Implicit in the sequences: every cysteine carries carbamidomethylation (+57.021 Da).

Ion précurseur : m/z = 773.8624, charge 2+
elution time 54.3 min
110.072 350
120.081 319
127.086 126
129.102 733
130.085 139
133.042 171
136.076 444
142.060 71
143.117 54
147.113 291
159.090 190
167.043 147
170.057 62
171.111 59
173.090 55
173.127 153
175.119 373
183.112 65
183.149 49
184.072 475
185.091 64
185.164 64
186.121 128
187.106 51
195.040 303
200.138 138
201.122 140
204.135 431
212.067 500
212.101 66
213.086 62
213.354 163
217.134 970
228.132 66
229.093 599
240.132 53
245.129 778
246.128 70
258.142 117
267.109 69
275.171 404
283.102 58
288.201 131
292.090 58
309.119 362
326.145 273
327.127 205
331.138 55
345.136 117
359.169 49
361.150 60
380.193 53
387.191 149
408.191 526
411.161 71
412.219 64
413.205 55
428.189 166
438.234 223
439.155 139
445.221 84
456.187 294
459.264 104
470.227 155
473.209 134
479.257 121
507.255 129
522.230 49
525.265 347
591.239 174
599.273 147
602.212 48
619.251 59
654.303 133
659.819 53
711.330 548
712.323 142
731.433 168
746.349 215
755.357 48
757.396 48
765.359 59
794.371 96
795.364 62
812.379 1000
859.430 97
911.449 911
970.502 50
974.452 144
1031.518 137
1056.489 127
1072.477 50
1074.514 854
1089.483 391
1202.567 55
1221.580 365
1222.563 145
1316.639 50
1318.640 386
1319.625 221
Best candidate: NNPFYVTGESYAGK, probability 0.99
PTMs: none
Theoretical neutral mass: 1545.7100 Da
Bond coverage: 12 of 13
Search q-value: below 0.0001
Precursor neutral mass: 1545.710 Da
Fragment ions: y1 +K (147.113) | y2 +G (204.135) | y3 +A (275.171) | y4 +Y (438.234) | y5 +S (525.265) | y6 +E (654.303) | y7 +G (711.330) | y8 +T (812.379) | y9 +V (911.449) | y10 +Y (1074.514) | y11 +F (1221.580) | y12 +P (1318.640) | y12²⁺ (659.819) | b2 +NN (229.093) | b3 +P (326.145) | b4 +F (473.209) | y1-H2O (129.102) | y1-NH3 (130.085) | y2-NH3 (187.106) | y3-NH3 (258.142) | y5-H2O (507.255) | y8-H2O (794.371) | y10-H2O (1056.489) | b2-NH3 (212.067) | b3-NH3 (309.119) | b4-NH3 (456.187) | b5-NH3 (619.251) | a4 (445.221) | internal VT-CO (173.127) | internal VT-H2O (183.112) | internal VT (201.122) | internal NP (212.101) | internal PF-CO (217.134) | internal PF (245.129) | internal NPF (359.169) | internal PFY (408.191) | imm F (120.081) | imm Y (136.076)

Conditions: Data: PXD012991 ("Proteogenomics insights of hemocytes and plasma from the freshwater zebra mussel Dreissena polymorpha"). The sample material stems from Dreissena polymorpha. Proteins were digested with trypsin. The mass spectrometer was Q Exactive.